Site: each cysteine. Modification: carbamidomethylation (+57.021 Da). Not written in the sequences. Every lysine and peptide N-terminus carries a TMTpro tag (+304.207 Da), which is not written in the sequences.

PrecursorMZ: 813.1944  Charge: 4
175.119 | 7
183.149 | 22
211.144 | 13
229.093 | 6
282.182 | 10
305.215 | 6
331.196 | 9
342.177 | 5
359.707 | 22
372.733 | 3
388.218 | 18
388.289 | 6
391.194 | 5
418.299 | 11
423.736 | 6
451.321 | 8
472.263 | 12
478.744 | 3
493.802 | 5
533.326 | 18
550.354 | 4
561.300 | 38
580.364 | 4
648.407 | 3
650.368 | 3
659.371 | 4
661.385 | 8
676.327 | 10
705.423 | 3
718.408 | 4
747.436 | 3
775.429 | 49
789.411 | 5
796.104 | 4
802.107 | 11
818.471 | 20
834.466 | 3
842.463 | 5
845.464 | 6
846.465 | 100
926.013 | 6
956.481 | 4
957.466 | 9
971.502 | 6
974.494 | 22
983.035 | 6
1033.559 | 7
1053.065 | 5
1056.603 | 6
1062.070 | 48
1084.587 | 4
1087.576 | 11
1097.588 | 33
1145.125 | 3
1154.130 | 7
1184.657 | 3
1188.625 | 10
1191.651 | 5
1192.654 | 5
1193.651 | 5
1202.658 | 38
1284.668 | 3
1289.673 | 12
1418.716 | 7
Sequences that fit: {"LDQGGAPLAGTNKETTIQGLDGLSER": "99%"}
Chemical formula: C126[13C]14H235N35[15N]4O48
Calculated monoisotopic mass: 3248.7498 Da
Intensity explained: 73%
Bond coverage: 22 of 25
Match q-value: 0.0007
Fragment assignments:
y_1 175.119
y_3 391.194
y_5 561.300
y_6 676.327
y_7 789.411
y_9 974.494
y_10 1087.576
y_11 1188.625
y_12 1289.673
y_13 1418.716
y_14^2 926.013
y_15^2 983.035
y_16^2 1033.559
y_17^2 1062.070
y_18^2 1097.588
y_19^2 1154.130
y_20^3 802.107
b_1 418.299
b_2 533.326
b_3 661.385
b_4 718.408
b_5 775.429
b_6 846.465
b_8 1056.603
b_10 1184.657
y_9-H2O 956.481
y_9-NH3 957.466
y_9-H2O^2 478.744
y_17-H2O^2 1053.065
y_19-H2O^2 1145.125
a_5 747.436
a_6 818.471
internal PL-CO 183.149
internal PL 211.144
internal APL 282.182
internal GTNK 705.423
whole tag 305.215

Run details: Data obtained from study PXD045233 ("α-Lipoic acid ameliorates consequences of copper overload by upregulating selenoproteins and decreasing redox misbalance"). The sample was prepared from Mus musculus. Experimental condition: strain: 3T3-L1; material: preadipocytes; method: TMTpro labelling, no fractionation. Digestion protease: trypsin. Fragmentation type: HCD.